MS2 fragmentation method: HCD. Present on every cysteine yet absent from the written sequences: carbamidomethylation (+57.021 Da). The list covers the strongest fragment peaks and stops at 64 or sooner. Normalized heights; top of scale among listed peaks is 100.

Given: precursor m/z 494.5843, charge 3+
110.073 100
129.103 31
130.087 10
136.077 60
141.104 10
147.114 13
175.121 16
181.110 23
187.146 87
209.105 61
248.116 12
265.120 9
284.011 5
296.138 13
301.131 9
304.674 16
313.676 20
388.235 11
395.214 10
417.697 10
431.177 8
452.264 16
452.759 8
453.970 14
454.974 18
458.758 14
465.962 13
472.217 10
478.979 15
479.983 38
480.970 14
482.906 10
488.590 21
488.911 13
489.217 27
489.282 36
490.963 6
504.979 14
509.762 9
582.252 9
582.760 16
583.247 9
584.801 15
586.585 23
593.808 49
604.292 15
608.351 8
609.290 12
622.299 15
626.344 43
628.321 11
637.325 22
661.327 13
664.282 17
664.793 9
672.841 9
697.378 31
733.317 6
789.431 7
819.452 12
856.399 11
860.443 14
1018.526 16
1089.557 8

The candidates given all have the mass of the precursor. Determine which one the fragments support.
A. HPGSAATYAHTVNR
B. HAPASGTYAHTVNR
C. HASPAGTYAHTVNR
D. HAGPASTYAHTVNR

Option C: HASPAGTYAHTVNR. Tally of matched b and y ions: 10 for A, 14 for B, 17 for C and 12 for D.

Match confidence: 0.99
Fragment ions:
* 175.121 = y1
* 388.235 = y3
* 489.282 = y4
* 626.344 = y5
* 313.676 = y5^2
* 697.378 = y6
* 860.443 = y7
* 1018.526 = y9
* 509.762 = y9^2
* 1089.557 = y10
* 593.808 = y11^2
* 637.325 = y12^2
* 672.841 = y13^2
* 209.105 = b2
* 296.138 = b3
* 622.299 = b7
* 856.399 = b9
* 304.674 = y5-H2O^2
* 584.801 = y11-H2O^2
* 628.321 = y12-H2O^2
* 604.292 = b7-H2O
* 181.110 = a2
* 488.911 = precursor-NH3^3
* 265.120 = int. TY
* 110.073 = immonium H
* 136.077 = immonium Y